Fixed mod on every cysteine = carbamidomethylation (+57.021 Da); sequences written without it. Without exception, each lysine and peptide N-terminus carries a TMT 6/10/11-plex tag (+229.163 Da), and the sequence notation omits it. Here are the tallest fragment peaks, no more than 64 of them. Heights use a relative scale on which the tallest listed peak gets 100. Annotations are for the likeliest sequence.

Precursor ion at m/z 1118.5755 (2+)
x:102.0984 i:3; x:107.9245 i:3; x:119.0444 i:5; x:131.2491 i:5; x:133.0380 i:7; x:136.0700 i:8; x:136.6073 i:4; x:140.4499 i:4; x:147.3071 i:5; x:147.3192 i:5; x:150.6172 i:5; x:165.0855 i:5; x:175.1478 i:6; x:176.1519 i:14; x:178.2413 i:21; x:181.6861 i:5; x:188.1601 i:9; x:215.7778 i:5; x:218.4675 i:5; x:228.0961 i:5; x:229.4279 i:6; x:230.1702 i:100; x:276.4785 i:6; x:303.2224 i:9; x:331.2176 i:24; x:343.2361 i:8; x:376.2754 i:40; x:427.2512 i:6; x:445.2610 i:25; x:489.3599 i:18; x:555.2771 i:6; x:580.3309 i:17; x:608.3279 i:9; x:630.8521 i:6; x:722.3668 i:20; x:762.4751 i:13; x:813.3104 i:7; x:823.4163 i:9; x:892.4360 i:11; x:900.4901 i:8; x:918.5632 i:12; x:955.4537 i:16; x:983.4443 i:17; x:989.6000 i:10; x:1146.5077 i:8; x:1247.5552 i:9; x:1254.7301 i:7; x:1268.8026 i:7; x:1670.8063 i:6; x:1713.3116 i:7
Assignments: y1 +K at 376.2754; y2 +L at 489.3599; y4 +CL at 762.4751; y6 +GV at 918.5632; y7 +A at 989.6000; b1 +T at 331.2176; b2 +N at 445.2610; b3 +Y at 608.3279; b4 +N at 722.3668; b5 +T at 823.4163; b6 +C at 983.4443; b7 +Y at 1146.5077; b8 +T at 1247.5552; b2-H2O at 427.2512; a1 at 303.2224; a3 at 580.3309; a6 at 955.4537; whole tag at 230.1702
Shortlist:
#1 TNYNTCYTAGVCLLK [high, 99%]
Modified residues: only the fixed ones; Formula: C92[13C]8H160N22[15N]2O29S2; Monoisotopic mass: 2235.1434 Da; Precursor error: -3.1 ppm; Share of listed intensity explained: 63%; Backbone bonds with an ion: 12 of 14; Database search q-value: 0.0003; Protein: Ectodysplasin-A (EDA, Q92838); Position in protein: 341-355; Taxon: Homo sapiens; Observed mass: 2235.136 Da

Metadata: Sample organism: Homo sapiens. Sample conditions: material: secretome (cell culture supernatant). Proteolytic enzyme: trypsin. The mass spectrometer used for acquisition was Q Exactive.